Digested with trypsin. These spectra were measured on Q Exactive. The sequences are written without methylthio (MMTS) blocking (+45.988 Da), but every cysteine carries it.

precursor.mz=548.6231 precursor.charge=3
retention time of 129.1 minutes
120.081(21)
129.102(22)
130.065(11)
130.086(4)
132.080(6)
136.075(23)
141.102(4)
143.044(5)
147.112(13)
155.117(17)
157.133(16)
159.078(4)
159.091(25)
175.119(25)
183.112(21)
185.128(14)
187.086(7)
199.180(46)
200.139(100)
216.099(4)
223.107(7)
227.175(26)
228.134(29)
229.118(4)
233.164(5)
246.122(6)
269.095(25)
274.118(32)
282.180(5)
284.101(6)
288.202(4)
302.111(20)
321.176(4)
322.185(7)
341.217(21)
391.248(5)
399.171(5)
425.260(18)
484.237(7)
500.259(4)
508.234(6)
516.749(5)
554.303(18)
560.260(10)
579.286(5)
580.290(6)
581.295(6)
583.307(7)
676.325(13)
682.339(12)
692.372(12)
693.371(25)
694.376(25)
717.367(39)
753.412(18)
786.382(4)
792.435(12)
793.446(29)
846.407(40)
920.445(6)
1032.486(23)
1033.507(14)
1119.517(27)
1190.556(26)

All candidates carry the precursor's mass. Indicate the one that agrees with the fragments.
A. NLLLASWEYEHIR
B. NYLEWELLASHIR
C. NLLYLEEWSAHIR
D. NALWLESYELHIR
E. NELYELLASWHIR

A, that is, NLLLASWEYEHIR.

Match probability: 99%
Matched peaks:
136.075,immonium Y
157.133,internal LA-CO
159.091,immonium W
175.119,y1
185.128,internal LA
199.180,internal LL-CO
200.139,a2
227.175,internal LL
228.134,b2
246.122,internal SW-CO
274.118,internal SW
288.202,y2
341.217,b3
425.260,y3
508.234,y7-NH3++
516.749,y7++
554.303,y4
560.260,y8++
717.367,y5
846.407,y6
1032.486,y7
1119.517,y8
1190.556,y9